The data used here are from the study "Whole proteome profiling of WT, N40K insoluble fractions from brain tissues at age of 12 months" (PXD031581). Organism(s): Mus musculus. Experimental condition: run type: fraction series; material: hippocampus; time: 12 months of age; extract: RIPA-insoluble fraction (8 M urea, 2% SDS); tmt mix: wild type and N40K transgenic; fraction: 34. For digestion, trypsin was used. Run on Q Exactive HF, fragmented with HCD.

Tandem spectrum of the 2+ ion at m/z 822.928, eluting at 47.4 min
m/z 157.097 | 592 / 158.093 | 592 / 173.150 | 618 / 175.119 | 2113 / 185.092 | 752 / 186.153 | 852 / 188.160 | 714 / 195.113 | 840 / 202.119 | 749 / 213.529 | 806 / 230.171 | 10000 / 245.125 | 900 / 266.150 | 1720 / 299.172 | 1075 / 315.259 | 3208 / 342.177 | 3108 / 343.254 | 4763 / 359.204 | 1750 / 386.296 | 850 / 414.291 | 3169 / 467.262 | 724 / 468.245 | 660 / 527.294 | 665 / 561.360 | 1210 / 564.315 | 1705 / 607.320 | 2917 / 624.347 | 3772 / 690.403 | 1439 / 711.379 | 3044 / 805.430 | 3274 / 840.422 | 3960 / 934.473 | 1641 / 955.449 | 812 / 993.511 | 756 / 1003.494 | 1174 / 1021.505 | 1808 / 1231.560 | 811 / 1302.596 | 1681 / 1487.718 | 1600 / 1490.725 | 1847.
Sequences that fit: {"(+229.16)-LAFEDESPPAPSR": "very high, 99%"}
Modified residues: a TMT 6/10/11-plex tag on the N-terminus
Monoisotopic mass: 1643.8358 Da
Bonds covered: 10 of 12
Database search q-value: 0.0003
Order taken from the database: P9-A10, P11-S12
Explained peaks: 157.097: internal SP-CO; 158.093: y1-NH3; 175.119: y1; 185.092: internal SP; 195.113: internal PP; 230.171: tag ion; 245.125: y2-NH3; 266.150: internal PPA; 315.259: a1; 342.177: y3-NH3; 343.254: b1; 359.204: y3; 386.296: a2; 414.291: b2; 527.294: y5; 561.360: b3; 607.320: y6-NH3; 624.347: y6; 690.403: b4; 711.379: y7; 805.430: b5; 840.422: y8; 934.473: b6; 955.449: y9; 993.511: a7; 1003.494: b7-H2O; 1021.505: b7; 1231.560: y11; 1302.596: y12